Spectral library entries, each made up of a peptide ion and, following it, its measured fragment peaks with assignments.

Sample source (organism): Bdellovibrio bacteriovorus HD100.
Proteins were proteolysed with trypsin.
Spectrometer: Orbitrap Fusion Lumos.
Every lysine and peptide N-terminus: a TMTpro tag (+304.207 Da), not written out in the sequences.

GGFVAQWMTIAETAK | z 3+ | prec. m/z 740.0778
159.091 : 40 "imm. W"
200.103 : 5 "int. AQ"
215.084 : 2 "int. MT-H2O"
215.138 : 3 "int. TI"
226.818 : 12
226.833 : 2
230.169 : 2
233.094 : 2 "int. MT"
233.180 : 3
286.175 : 2 "int. TIA"
290.131 : 2 "int. WM-CO"
305.213 : 4 "intact tag"
318.127 : 3 "int. WM"
333.200 : 6
336.134 : 2
368.718 : 17
377.231 : 2
384.136 : 8
388.288 : 2
401.163 : 15 "int. WMT-H2O"
419.172 : 4 "int. WMT"
419.255 : 2 "b2"
432.748 : 6
440.265 : 10
451.319 : 48 "y1"
489.800 : 6
522.356 : 31 "y2"
525.786 : 21
538.329 : 2 "a3"
564.402 : 2
566.324 : 21 "b3"
579.377 : 10
591.307 : 2
623.403 : 29 "y3"
632.824 : 4
637.394 : 3 "a4"
641.830 : 7
665.393 : 42 "b4"
675.870 : 3
707.481 : 2
708.419 : 6
734.438 : 5 "y4-H2O"
735.432 : 3
736.430 : 31 "b5"
752.445 : 21 "y4"
766.440 : 9
805.473 : 4 "y5-H2O"
821.501 : 3
823.482 : 26 "y5"
836.494 : 5 "a6"
863.486 : 3
864.487 : 100 "b6"
879.524 : 8
936.577 : 4
978.590 : 2
1022.572 : 3 "a7"
1037.613 : 5 "y7"
1050.565 : 8 "b7"
1067.598 : 1
1168.647 : 2 "y8"
1181.610 : 4 "b8"
1235.688 : 2
1264.642 : 5 "b9-H2O"
1265.643 : 5 "b9-H2O+i"
Probability: 99%

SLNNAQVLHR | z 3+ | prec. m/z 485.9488
175.119 : 33 "y1"
200.103 : 4 "int. AQ"
212.067 : 4
217.082 : 8
226.824 : 30
229.093 : 4 "int. NN"
230.168 : 5
237.156 : 5
251.149 : 3 "int. LH"
252.146 : 6
295.151 : 13 "y2-NH3"
305.214 : 17 "intact tag"
312.178 : 29 "y2"
318.185 : 10 "y5-NH3^2"
358.697 : 10
367.210 : 14
374.236 : 12
376.251 : 57
388.288 : 9
392.246 : 87 "b1"
402.731 : 11
408.235 : 7 "y3-NH3"
425.261 : 57 "y3"
433.273 : 7
451.320 : 19
454.251 : 9
477.335 : 8 "a2"
505.330 : 57 "b2"
524.329 : 73 "y4"
544.379 : 7
565.364 : 11
566.301 : 6
572.373 : 17
591.380 : 9 "a3"
617.348 : 3
619.373 : 100 "b3"
634.379 : 7
635.361 : 23 "y5-NH3"
652.388 : 62 "y5"
662.372 : 5
666.412 : 3
667.348 : 3
705.421 : 7 "a4"
706.403 : 5 "y6-NH3"
709.912 : 4
716.389 : 15 "b4-NH3"
723.425 : 22 "y6"
733.416 : 49 "b4"
734.408 : 10
787.432 : 5 "b5-NH3"
789.450 : 5
803.416 : 4
804.456 : 17 "b5"
820.442 : 4 "y7-NH3"
837.467 : 12 "y7"
848.446 : 2
915.485 : 5 "b6-NH3"
932.511 : 4 "b6"
934.486 : 4 "y8-NH3"
951.509 : 3 "y8"
962.479 : 3
1015.553 : 2
1262.693 : 2
Probability: 99%

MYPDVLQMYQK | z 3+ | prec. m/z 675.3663
213.087 : 7 "int. PD"
226.118 : 16
226.812 : 10
226.828 : 18
230.170 : 6
233.180 : 6
242.149 : 11 "int. LQ"
267.116 : 7
283.140 : 5
305.214 : 17 "intact tag"
312.155 : 5 "int. PDV"
329.217 : 5
329.718 : 6
386.755 : 6
388.288 : 12
390.303 : 9
395.261 : 7
395.762 : 9
396.264 : 9
418.298 : 29
436.255 : 17 "b1"
451.279 : 18
451.319 : 94 "y1"
486.797 : 17
508.341 : 15
515.307 : 11
531.382 : 27
562.353 : 16 "y2-NH3"
564.405 : 29
565.363 : 40
579.379 : 32 "y2"
599.318 : 43 "b2"
618.414 : 20
657.425 : 13
693.445 : 18
694.448 : 19
702.447 : 5
712.432 : 24
742.441 : 29 "y3"
767.425 : 19
795.469 : 9
806.528 : 12
807.534 : 17
811.397 : 100 "b4"
849.515 : 8
873.480 : 14 "y4"
896.468 : 48
900.547 : 5
901.549 : 9
909.466 : 3
910.466 : 62 "b5"
972.587 : 5
984.519 : 4 "y5-NH3"
995.539 : 13
1001.544 : 3 "y5"
1023.550 : 21 "b6"
1050.659 : 3
1051.661 : 3
1066.573 : 15
1097.617 : 2
1098.628 : 8
1099.631 : 10
1116.642 : 4
1151.607 : 5 "b7"
Probability: 99%

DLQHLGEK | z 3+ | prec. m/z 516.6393
110.071 : 50 "imm. H"
221.103 : 1
223.155 : 4 "int. HL-CO"
226.813 : 4
226.829 : 7
230.170 : 5
232.176 : 1
249.097 : 1
251.150 : 4 "int. HL"
305.214 : 4 "intact tag"
377.213 : 5
377.730 : 4
379.208 : 2 "int. LQH"
385.727 : 7
388.287 : 3
390.719 : 2 "b4-H2O^2"
391.211 : 4 "b4-NH3^2"
399.223 : 2
399.725 : 31 "b4^2"
408.220 : 2
419.238 : 2
420.241 : 24 "b1"
442.270 : 2
444.266 : 5 "y5^2"
451.319 : 18 "y1"
456.265 : 2 "b5^2"
484.776 : 5 "b6^2"
505.330 : 3 "a2"
533.324 : 26 "b2"
548.373 : 2
549.298 : 2 "b7^2"
550.351 : 12
580.361 : 7 "y2"
633.389 : 13 "a3"
637.383 : 62 "y3"
660.380 : 3
661.383 : 100 "b3"
695.392 : 4
695.893 : 4
696.395 : 4
749.468 : 1
750.383 : 2
750.466 : 22 "y4"
750.551 : 1
757.404 : 1
770.449 : 3 "a4"
798.441 : 7 "b4"
887.527 : 4 "y5"
911.524 : 1 "b5"
1097.585 : 1 "b7"
1231.647 : 1
1233.640 : 1
1235.677 : 2
1237.659 : 2
Probability: 99%